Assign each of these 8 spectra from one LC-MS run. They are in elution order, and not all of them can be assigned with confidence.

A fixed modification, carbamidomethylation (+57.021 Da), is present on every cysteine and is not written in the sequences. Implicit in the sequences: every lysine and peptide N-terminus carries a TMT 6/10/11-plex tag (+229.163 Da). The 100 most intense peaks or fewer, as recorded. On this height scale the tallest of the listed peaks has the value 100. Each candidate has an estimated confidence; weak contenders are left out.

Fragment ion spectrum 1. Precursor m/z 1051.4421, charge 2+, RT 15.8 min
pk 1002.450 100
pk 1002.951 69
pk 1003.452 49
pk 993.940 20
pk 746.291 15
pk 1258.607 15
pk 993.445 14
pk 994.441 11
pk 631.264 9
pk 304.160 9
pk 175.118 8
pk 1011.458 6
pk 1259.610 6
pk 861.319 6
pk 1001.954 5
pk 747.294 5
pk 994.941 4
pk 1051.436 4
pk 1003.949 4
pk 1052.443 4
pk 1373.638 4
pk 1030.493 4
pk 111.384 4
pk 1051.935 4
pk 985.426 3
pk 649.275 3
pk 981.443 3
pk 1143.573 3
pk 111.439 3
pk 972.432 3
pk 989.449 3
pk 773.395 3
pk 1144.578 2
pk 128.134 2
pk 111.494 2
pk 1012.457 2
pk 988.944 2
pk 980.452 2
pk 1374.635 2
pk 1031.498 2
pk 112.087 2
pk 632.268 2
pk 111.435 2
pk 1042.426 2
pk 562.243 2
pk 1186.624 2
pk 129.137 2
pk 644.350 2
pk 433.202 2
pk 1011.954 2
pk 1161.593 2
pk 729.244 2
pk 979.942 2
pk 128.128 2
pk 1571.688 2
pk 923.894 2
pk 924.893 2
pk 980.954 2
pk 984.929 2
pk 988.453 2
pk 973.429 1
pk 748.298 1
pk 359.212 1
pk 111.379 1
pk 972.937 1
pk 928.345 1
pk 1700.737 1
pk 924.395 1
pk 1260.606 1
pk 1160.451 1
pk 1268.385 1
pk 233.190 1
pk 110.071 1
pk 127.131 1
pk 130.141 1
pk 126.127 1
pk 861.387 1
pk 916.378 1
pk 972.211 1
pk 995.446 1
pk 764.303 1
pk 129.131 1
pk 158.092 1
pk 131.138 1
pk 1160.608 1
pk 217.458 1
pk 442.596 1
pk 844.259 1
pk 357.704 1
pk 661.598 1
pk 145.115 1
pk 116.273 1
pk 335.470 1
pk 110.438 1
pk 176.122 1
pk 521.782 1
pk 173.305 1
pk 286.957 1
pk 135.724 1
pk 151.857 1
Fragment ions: none made
Top hit: no peptide assigned

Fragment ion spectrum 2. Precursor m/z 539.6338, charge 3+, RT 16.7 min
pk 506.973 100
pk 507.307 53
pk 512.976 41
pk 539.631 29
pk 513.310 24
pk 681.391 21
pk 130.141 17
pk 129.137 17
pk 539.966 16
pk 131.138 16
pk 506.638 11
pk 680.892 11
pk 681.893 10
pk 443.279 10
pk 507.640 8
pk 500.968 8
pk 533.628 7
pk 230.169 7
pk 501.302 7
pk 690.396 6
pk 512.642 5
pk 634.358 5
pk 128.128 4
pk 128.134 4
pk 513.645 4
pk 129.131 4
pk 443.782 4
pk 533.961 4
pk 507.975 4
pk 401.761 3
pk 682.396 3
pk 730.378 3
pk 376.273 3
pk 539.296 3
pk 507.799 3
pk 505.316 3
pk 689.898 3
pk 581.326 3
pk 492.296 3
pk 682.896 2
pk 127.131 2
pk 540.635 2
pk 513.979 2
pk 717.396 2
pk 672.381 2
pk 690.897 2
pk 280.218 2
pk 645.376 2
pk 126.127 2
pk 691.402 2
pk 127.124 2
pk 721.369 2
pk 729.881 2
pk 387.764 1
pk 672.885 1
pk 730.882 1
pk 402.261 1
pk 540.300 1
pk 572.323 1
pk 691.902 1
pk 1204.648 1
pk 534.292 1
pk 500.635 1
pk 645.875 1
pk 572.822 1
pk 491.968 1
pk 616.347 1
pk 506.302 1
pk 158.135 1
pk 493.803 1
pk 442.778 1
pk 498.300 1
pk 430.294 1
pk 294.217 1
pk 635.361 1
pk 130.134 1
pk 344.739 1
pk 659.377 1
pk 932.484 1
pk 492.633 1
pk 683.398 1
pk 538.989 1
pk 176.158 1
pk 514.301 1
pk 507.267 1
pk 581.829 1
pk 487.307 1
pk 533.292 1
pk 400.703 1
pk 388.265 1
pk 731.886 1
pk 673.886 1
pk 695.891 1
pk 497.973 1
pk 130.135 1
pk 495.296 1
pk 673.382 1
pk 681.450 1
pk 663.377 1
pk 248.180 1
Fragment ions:
- 126.127: reporter ion
- 127.124: reporter ion
- 127.131: reporter ion
- 128.128: reporter ion
- 128.134: reporter ion
- 129.131: reporter ion
- 129.137: reporter ion
- 130.134: reporter ion
- 130.135: reporter ion
- 130.141: reporter ion
- 131.138: reporter ion
- 230.169: cleaved tag
- 294.217: b1^2
- 344.739: b2^2
- 376.273: y1
- 401.761: b3^2
- 402.261: b3^2 13C
- 443.279: b4-H3PO4^2
- 443.782: b4-H3PO4^2 13C
- 487.307: y2-H2O
- 505.316: y2
- 506.973: parent-H3PO4^3
- 507.307: parent-H3PO4^3 13C
- 507.640: parent-H3PO4^3 13C2
- 507.799: b5-H3PO4^2
- 507.975: parent-H3PO4^3 13C3
- 533.628: parent-H2O^3
- 533.961: parent-H2O^3 13C
- 534.292: parent-H2O^3 13C2
- 539.631: parent^3
- 539.966: parent^3 13C
- 540.300: parent^3 13C2
- 540.635: parent^3 13C3
- 572.323: b6-H3PO4^2
- 572.822: b6-H3PO4^2 13C
- 616.347: y3-H2O
- 634.358: y3
- 635.361: y3 13C
- 717.396: y4-H3PO4
- 932.484: y6-H3PO4
Top hit: KTNT(+79.97)EEK
Estimated confidence: 0.90
Modifications: phosphorylation on T4
Calculated mass: 1615.8791 Da
Residues the ladder does not order: none

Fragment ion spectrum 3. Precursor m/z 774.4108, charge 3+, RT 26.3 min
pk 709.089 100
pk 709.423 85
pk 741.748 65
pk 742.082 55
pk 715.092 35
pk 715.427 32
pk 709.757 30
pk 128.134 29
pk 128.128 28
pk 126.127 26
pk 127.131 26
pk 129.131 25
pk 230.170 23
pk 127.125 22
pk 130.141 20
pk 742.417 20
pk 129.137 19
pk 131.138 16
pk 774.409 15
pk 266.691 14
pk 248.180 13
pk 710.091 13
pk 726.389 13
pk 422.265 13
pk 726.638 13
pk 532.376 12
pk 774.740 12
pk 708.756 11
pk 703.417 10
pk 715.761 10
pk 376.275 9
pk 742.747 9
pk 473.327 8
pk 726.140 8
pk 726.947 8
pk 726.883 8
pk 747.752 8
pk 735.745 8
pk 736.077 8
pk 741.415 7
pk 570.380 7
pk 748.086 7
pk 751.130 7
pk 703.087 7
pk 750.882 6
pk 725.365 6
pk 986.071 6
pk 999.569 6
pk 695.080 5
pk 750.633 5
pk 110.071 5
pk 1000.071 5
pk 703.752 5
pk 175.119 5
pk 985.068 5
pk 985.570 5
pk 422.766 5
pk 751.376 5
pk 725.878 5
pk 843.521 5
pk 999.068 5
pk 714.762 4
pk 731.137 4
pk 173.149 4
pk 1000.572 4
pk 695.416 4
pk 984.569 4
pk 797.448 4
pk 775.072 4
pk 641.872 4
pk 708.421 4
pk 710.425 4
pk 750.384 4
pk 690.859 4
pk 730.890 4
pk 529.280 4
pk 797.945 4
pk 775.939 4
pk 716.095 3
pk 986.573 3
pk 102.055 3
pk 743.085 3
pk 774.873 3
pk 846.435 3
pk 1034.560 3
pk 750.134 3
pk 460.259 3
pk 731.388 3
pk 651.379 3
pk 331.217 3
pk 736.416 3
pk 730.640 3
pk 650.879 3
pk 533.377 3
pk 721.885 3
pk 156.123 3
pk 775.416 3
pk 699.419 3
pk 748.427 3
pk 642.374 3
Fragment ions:
- 102.055: immonium E
- 126.127: reporter ion
- 127.125: reporter ion
- 127.131: reporter ion
- 128.128: reporter ion
- 128.134: reporter ion
- 129.131: reporter ion
- 129.137: reporter ion
- 130.141: reporter ion
- 131.138: reporter ion
- 175.119: y1
- 230.170: cleaved tag
- 266.691: y2^2
- 331.217: b1
- 422.265: y5^2
- 422.766: y5^2 13C
- 460.259: b2
- 529.280: b3-H3PO4
- 532.376: y2
- 533.377: y2 13C
- 690.859: b8-H3PO4^2
- 741.748: parent-H3PO4^3
- 742.082: parent-H3PO4^3 13C
- 742.417: parent-H3PO4^3 13C2
- 742.747: parent-H3PO4^3 13C3
- 774.409: parent^3
- 774.740: parent^3 13C
- 775.072: parent^3 13C2
- 843.521: y5
- 846.435: b11-H3PO4^2
Top hit: TES(+79.97)VEKVS(+79.97)PVDKR
Estimated confidence: 0.95
Modifications: phosphorylation on S3 and phosphorylation on S8
Calculated mass: 2320.2049 Da
Residues the ladder does not order: S3-S8, P9-D11

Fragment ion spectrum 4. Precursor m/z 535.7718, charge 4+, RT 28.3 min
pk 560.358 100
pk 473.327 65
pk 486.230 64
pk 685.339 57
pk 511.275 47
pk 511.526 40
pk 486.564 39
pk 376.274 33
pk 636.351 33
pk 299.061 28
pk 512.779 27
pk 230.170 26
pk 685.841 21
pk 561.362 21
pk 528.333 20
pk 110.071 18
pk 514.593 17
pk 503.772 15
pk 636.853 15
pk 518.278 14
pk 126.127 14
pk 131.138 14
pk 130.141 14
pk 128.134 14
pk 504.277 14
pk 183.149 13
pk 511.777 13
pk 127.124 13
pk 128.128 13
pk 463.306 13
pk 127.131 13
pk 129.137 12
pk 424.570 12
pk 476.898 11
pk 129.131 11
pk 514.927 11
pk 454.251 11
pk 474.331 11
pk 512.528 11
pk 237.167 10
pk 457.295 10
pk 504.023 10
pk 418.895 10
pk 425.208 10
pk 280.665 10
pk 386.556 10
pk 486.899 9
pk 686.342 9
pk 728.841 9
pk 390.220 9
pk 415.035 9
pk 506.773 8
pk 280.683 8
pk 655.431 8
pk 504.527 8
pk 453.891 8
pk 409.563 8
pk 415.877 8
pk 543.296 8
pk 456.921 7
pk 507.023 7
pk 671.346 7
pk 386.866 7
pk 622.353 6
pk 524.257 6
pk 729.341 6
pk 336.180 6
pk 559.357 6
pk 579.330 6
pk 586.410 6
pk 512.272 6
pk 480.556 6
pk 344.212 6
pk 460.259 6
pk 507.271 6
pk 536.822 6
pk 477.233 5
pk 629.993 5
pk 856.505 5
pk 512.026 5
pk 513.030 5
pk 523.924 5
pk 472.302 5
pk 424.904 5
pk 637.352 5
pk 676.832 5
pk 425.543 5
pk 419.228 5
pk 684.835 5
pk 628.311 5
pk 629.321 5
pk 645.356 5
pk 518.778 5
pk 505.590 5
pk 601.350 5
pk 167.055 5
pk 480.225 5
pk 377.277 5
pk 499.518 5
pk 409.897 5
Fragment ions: none made
Top hit: not identified

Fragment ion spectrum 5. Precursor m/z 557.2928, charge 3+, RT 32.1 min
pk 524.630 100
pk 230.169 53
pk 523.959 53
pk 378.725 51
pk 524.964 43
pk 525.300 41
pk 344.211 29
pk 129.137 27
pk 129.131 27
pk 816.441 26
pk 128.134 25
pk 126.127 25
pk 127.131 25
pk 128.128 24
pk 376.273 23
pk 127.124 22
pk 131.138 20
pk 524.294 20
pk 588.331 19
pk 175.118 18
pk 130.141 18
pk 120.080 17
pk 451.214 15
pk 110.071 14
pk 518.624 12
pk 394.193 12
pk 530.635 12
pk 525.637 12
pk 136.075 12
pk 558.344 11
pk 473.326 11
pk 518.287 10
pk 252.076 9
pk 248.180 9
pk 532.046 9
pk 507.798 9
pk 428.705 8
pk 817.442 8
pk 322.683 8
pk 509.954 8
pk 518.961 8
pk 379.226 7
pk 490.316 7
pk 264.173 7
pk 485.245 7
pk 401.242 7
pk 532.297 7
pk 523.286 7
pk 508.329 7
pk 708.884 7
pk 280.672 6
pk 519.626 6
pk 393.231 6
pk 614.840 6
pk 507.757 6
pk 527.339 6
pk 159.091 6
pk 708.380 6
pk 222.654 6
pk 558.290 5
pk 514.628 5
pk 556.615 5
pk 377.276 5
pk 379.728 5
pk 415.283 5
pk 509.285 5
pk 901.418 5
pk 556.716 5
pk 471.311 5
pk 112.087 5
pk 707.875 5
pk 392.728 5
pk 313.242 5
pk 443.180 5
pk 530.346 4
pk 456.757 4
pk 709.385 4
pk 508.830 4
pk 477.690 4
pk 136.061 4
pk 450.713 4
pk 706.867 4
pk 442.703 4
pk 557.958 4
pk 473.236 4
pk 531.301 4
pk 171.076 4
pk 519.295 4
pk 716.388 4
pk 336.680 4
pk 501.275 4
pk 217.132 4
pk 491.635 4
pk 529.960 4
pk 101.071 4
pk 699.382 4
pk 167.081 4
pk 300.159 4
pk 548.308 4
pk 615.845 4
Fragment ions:
- 101.071: immonium Q
- 112.087: immonium R-NH3
- 120.080: immonium F
- 126.127: reporter ion
- 127.124: reporter ion
- 127.131: reporter ion
- 128.128: reporter ion
- 128.134: reporter ion
- 129.131: reporter ion
- 129.137: reporter ion
- 130.141: reporter ion
- 131.138: reporter ion
- 175.118: y1
- 222.654: y3^2
- 230.169: cleaved tag
- 264.173: y4-H3PO4^2
- 344.211: b1
- 378.725: y6-H3PO4^2
- 379.226: y6-H3PO4^2 13C
- 379.728: y6-H3PO4^2 13C2
- 473.236: internal PFID
- 524.630: parent-H3PO4^3
- 524.964: parent-H3PO4^3 13C
- 525.300: parent-H3PO4^3 13C2
- 525.637: parent-H3PO4^3 13C3
- 527.339: y4-H3PO4
- 588.331: b3
- 614.840: y10-H3PO4^2
- 699.382: b10-H3PO4^2
- 816.441: b5
- 817.442: b5 13C
Top hit: NPFIDTQT(+79.97)LRR
Estimated confidence: 0.85
Modifications: phosphorylation on T8
Calculated mass: 1668.8552 Da
Residues the ladder does not order: P2-F3, I4-D5, T6-T8, L9-R10

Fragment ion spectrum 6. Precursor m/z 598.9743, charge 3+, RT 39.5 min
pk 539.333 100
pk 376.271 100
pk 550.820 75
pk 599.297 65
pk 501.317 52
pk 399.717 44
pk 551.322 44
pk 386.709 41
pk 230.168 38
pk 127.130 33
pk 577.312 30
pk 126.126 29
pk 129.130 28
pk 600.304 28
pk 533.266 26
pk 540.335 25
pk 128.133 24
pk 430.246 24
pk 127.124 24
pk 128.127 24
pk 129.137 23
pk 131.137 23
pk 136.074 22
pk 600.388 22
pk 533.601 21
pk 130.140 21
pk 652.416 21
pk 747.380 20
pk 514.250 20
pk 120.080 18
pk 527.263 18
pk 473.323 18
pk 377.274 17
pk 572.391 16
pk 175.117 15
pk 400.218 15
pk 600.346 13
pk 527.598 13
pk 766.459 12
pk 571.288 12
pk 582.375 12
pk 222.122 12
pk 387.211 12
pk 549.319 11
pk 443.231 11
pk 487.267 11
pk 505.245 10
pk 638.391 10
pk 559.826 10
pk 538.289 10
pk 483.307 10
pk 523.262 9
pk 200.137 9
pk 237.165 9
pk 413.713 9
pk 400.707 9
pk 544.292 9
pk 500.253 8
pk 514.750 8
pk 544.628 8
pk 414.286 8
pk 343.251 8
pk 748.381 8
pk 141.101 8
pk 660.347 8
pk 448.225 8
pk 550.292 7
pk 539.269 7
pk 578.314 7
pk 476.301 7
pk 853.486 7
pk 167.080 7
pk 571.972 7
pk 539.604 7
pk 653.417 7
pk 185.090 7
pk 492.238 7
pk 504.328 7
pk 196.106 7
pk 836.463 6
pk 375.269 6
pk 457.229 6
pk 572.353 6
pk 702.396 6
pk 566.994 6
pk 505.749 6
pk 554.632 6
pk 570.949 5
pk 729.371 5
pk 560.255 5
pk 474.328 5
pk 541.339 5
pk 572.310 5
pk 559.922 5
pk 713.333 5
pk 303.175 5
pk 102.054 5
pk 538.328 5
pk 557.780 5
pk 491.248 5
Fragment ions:
- 102.054: immonium E
- 120.080: immonium F
- 126.126: reporter ion
- 127.124: reporter ion
- 127.130: reporter ion
- 128.127: reporter ion
- 128.133: reporter ion
- 129.130: reporter ion
- 129.137: reporter ion
- 130.140: reporter ion
- 131.137: reporter ion
- 136.074: immonium Y
- 230.168: cleaved tag
- 376.271: y1
- 377.274: y1 13C
- 430.246: b2
- 539.333: y2
- 540.335: y2 13C
- 541.339: y2 13C2
- 549.319: a3
- 577.312: b3
- 578.314: b3 13C
- 652.416: y3
- 653.417: y3 13C
- 660.347: b4-H2O
- 747.380: b5-H3PO4
- 748.381: b5-H3PO4 13C
- 766.459: y4
- 836.463: y5-NH3
- 853.486: y5
Top hit: AEFTS(+79.97)PSNLYK
Estimated confidence: 0.75
Competing matches: AEFT(+79.97)SPSNLYK, probability 0.20

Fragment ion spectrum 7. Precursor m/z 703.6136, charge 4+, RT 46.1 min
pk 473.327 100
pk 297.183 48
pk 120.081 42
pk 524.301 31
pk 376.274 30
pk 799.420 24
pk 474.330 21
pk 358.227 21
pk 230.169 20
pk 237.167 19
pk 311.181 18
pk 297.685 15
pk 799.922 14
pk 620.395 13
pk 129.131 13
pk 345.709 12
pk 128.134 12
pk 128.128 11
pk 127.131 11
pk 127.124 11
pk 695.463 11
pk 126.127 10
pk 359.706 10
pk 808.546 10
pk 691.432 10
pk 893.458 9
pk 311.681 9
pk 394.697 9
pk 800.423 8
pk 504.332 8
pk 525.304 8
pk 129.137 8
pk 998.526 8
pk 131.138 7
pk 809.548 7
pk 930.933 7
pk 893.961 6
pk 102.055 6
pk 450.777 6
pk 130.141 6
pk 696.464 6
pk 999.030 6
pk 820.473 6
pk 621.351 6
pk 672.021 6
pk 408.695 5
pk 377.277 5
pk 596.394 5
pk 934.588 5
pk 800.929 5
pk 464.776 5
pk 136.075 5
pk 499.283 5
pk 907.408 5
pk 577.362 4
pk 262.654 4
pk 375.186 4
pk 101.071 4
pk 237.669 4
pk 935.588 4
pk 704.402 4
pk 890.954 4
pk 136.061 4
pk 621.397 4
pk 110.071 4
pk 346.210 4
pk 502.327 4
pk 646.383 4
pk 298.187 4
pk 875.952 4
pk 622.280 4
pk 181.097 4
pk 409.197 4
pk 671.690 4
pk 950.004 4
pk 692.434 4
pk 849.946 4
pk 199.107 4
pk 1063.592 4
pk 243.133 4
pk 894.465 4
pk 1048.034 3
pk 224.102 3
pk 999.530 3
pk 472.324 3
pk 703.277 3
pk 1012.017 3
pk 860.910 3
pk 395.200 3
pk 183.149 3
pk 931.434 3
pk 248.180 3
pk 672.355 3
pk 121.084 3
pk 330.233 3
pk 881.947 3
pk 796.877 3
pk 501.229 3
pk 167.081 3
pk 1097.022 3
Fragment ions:
- 101.071: immonium Q
- 102.055: immonium E
- 120.081: immonium F
- 121.084: immonium F 13C
- 126.127: reporter ion
- 127.124: reporter ion
- 127.131: reporter ion
- 128.128: reporter ion
- 128.134: reporter ion
- 129.131: reporter ion
- 129.137: reporter ion
- 130.141: reporter ion
- 131.138: reporter ion
- 230.169: cleaved tag
- 237.167: y2^2
- 237.669: y2^2 13C
- 330.233: a1
- 358.227: b1
- 376.274: y1
- 377.277: y1 13C
- 473.327: y2
- 474.330: y2 13C
- 620.395: y3
- 621.397: y3 13C
- 691.432: y4
- 692.434: y4 13C
- 1012.017: b15-H3PO4^2
Top hit: QFVEMT(+79.97)RT(+79.97)RVEGLLAAFPK
Estimated confidence: 0.30

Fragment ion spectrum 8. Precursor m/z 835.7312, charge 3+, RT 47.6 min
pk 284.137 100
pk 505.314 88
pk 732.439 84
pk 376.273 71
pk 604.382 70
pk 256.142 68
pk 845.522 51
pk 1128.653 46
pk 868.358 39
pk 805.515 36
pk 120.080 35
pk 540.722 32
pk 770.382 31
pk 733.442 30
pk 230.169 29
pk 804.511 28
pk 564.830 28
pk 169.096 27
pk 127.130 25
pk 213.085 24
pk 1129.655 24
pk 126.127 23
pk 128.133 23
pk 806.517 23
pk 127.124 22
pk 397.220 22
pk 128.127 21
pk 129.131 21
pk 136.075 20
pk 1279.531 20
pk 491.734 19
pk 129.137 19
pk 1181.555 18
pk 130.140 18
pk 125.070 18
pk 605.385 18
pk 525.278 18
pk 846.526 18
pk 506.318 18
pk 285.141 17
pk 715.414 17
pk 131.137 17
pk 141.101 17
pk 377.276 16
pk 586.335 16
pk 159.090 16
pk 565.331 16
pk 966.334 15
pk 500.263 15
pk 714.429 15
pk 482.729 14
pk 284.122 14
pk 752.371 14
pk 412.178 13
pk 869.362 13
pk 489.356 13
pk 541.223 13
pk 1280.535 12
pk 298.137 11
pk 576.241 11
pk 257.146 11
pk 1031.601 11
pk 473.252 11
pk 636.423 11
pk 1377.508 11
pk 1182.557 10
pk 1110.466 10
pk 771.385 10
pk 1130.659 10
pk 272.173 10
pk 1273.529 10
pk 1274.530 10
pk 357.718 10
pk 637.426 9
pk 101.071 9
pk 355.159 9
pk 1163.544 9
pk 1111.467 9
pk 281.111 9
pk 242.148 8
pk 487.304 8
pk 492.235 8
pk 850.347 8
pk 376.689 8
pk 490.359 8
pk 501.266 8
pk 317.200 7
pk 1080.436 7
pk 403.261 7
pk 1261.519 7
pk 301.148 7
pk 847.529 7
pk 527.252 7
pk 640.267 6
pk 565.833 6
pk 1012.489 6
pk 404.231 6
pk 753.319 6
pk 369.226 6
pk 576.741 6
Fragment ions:
- 101.071: immonium Q
- 126.127: reporter ion
- 127.124: reporter ion
- 127.130: reporter ion
- 128.127: reporter ion
- 128.133: reporter ion
- 129.131: reporter ion
- 129.137: reporter ion
- 130.140: reporter ion
- 131.137: reporter ion
- 159.090: immonium W
- 213.085: internal DP
- 230.169: cleaved tag
- 242.148: internal IQ
- 256.142: internal PW-CO
- 257.146: internal PW-CO 13C
- 284.122: internal PDA
- 284.137: internal PW
- 285.141: internal PW 13C
- 317.200: b1
- 357.718: y4-H2O^2
- 376.273: y1
- 377.276: y1 13C
- 397.220: internal PWI
- 404.231: b2
- 412.178: internal PDAQ
- 473.252: b3-H3PO4
- 487.304: y2-H2O
- 505.314: y2
- 506.318: y2 13C
- 525.278: internal QPWI
- 564.830: y7^2
- 565.331: y7^2 13C
- 565.833: y7^2 13C2
- 586.335: b4-H3PO4
- 604.382: y3
- 605.385: y3 13C
- 714.429: y4-H2O
- 715.414: y4-NH3
- 732.439: y4
- 733.442: y4 13C
- 845.522: y5
- 846.526: y5 13C
- 847.529: y5 13C2
- 868.358: b6-H3PO4
- 869.362: b6-H3PO4 13C
- 966.334: b6
- 1031.601: y6
- 1080.436: b8-H3PO4
- 1128.653: y7
- 1129.655: y7 13C
- 1130.659: y7 13C2
- 1279.531: b10-H3PO4
- 1280.535: b10-H3PO4 13C
- 1377.508: b10
Top hit: SSS(+79.97)LS(+79.97)DPDAQPWIQVEK
Estimated confidence: 0.95
Modifications: phosphorylation on S3 and phosphorylation on S5
Calculated mass: 2504.1643 Da
Residues the ladder does not order: S3-D6, P7-Q10

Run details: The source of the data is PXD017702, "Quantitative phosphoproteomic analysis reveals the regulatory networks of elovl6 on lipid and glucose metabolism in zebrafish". Biological source: Danio rerio. Recorded for this sample: material: liver; extract: IMAC phosphopeptide enrichment; tmt mix: wild type and elovl6 knockout livers. Cleavage enzyme: trypsin. The instrument in this experiment was Q Exactive Plus; ions were fragmented by HCD.